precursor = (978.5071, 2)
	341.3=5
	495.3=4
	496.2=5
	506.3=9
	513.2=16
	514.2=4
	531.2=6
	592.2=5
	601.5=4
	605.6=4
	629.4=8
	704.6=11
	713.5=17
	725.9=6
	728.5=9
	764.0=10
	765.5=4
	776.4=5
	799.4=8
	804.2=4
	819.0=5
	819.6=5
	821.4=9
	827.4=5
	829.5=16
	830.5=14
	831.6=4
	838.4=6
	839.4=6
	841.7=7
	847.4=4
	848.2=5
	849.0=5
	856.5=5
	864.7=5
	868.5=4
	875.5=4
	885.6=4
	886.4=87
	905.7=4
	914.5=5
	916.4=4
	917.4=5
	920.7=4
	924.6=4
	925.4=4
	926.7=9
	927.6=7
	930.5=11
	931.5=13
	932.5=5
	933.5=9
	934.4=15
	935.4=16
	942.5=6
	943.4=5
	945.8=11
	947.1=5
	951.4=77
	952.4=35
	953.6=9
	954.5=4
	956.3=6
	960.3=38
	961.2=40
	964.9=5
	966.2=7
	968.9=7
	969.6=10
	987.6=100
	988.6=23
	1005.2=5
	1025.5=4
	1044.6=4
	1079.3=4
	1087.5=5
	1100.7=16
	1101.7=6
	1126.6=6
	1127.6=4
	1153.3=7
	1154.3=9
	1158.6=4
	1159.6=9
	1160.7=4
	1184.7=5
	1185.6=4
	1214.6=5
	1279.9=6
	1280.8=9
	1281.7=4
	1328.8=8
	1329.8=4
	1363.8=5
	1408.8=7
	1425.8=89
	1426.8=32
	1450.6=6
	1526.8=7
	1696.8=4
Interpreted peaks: 341.3 is y3-H2O; 506.3 is y4; 513.2 is b5-H2O; 531.2 is b5; 605.6 is y5; 704.6 is y6; 713.5 is y13 2+; 764.0 is y14 2+; 838.4 is b8-H2O; 839.4 is b8-NH3; 885.6 is y16 2+; 951.4 is b9-H2O; 952.4 is b9-H2O isotope; 987.6 is y9; 988.6 is y9 isotope; 1100.7 is y10; 1101.7 is y10 isotope; 1328.8 is y12; 1329.8 is y12 isotope; 1408.8 is y13-NH3; 1425.8 is y13; 1426.8 is y13 isotope; 1450.6 is b14; 1696.8 is b16
Rank 1: EGDQTPNNIPADVVFVIK (confidence 0.99)
Calculated mass: 1955.0000 Da; Precursor error: -0.2 ppm; Bond coverage: 10 of 17; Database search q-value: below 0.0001

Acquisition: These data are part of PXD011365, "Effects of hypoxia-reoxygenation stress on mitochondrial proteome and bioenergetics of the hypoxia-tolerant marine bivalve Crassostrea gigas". Species: Magallana gigas. Recorded for this sample: material: gill mitochondria; extract: phosphoprotein-enriched mitochondrial proteins. The sample was digested using trypsin. Fragment tolerance: 0.5 m/z.